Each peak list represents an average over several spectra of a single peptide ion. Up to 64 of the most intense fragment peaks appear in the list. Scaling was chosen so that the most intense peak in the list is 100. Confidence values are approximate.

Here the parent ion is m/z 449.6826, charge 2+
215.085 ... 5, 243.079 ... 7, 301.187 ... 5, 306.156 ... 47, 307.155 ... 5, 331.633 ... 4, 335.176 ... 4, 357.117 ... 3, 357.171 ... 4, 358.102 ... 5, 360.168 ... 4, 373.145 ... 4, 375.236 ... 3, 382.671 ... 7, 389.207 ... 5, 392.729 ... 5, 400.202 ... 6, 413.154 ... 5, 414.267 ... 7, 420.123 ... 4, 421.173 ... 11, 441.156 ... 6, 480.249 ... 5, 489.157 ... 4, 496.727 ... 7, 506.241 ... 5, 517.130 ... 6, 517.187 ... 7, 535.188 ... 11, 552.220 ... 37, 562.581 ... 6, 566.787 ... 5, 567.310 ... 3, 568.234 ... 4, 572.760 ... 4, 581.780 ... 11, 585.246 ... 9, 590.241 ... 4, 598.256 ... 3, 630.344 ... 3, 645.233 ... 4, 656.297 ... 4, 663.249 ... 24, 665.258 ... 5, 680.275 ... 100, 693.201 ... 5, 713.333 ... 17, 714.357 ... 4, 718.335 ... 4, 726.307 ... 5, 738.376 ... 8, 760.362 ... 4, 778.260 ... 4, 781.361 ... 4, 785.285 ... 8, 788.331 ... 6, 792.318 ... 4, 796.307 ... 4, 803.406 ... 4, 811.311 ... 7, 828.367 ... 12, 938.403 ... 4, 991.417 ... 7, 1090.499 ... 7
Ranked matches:
1. SMQMDMR: firm, 99%
Mods: none | Molecular formula: C33H59N11O12S3 | Monoisotopic mass: 897.3507 Da
Peak labels: 680.28 y5, 306.16 y2, 552.22 y4, 663.25 y5-NH3, 421.17 y3, 535.19 y4-NH3, 811.31 y6, 441.16 precursor-NH3(2+), 307.16 y2 M+1, 331.63 y5-H2O(2+)

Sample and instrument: organism=Zea mays. Tandem mass spectra were obtained by CID.